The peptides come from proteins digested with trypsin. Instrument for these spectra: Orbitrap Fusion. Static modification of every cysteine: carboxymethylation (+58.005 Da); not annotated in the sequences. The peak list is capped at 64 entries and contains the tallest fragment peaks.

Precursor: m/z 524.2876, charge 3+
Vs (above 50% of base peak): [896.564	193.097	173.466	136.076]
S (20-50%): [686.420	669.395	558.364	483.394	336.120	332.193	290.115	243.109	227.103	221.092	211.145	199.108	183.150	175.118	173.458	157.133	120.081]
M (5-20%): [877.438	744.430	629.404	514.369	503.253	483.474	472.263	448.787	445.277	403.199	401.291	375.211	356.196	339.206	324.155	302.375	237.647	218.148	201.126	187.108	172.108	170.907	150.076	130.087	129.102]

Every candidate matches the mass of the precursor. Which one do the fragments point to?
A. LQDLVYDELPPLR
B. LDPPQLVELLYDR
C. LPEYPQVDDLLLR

Candidate C. Ion types: b and y; matched: 1 for A, 1 for B and 7 for C.

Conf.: 99%
Peaks accounted for: 136.076: Imm-Y; 175.118: y1; 183.150: a2; 211.145: b2; 401.291: y3; 503.253: b4; 514.369: y4; 629.404: y5; 744.430: y6